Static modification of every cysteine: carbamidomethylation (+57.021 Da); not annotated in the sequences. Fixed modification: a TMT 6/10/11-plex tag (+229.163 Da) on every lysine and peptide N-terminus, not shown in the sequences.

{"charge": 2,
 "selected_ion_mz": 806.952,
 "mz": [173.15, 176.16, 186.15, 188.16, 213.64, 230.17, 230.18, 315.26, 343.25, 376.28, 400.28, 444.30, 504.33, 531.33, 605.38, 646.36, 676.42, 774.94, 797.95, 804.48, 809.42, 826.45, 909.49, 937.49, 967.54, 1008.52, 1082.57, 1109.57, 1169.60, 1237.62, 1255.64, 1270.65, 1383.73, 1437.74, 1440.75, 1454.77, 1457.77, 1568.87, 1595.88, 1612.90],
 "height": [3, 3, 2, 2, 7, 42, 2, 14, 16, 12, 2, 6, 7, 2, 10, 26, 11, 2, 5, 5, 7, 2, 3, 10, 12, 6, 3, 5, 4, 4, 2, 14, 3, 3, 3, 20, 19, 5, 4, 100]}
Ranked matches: {"ITSDYQATQK": "99%"}
Modifications: only the fixed ones
Formula: C65[13C]8H119N15[15N]2O23
Monoisotopic mass: 1611.8874 Da
Intensity explained: 80%
Source protein: Desmoglein-3 (DSG3, P32926)
Location: 73-82
Observed mass: 1611.889 Da
Stretches of unproven order: none
Fragment assignments: intact tag = 230.17; a1 = 315.26; b1 = 343.25; y1 = 376.28; b2 = 444.30; y2 = 504.33; b3 = 531.33; y3 = 605.38; b4 = 646.36; y4 = 676.42; parent-H2O^2+ = 797.95; y5 = 804.48; b5 = 809.42; a6 = 909.49; b6 = 937.49; y6 = 967.54; b7 = 1008.52; y7 = 1082.57; b8 = 1109.57; y8 = 1169.60; b9 = 1237.62; y9 = 1270.65; parent = 1612.90

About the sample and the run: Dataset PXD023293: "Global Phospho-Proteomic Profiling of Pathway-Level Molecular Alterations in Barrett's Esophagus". Origin (species): Homo sapiens. Experimental condition: material: esophageal biopsy; multiplexed: Barrett's esophagus, paired adjacent normal and non-Barrett's control biopsies. The sample was digested using trypsin. For these measurements the instrument was Q Exactive HF-X. Peaks come from MaxQuant's processed lists, in which most multiply charged fragments are given as 1+.